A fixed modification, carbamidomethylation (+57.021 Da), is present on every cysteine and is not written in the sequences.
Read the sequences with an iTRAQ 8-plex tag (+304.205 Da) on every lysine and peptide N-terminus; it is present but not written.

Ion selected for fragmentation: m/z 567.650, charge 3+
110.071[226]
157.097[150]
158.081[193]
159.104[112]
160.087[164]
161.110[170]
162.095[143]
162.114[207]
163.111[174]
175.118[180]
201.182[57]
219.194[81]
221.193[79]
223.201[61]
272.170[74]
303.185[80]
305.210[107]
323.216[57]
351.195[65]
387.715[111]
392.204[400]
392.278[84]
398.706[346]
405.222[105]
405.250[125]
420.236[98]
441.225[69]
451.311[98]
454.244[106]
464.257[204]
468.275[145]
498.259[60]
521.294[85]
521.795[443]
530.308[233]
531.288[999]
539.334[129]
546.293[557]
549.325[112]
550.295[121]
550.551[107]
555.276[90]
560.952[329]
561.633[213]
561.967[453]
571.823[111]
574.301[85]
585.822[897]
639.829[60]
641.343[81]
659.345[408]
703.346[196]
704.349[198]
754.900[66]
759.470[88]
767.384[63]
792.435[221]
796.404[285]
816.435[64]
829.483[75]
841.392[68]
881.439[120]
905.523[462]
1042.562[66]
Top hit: DTISALHQPSATR - 90%
Modified residues: only the fixed ones; Chemical formula: C65[13C]7H121N22[15N]O24; Matched intensity: 46%; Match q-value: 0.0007; Observed mass: 1699.928 Da; Order not fixed by the main ion series: T2-A5, P9-T12
Marked peaks: imm(H) (110.071); y1+ (175.118); cleaved tag (305.210); y7++ (398.706); b1+ (420.236); b7++ (521.795); y5+ (531.288); precursor-H2O+++ (561.633); precursor-NH3+++ (561.967); b8++ (585.822); y12++ (641.343); y6+ (659.345); b12-H2O++ (754.900); b5+ (792.435); y7+ (796.404); b6+ (905.523)

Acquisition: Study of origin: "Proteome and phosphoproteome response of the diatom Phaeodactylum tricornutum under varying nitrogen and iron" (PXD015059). Species sampled: Phaeodactylum tricornutum. The proteins had been digested by trypsin. Analysis was carried out on LTQ Orbitrap Velos.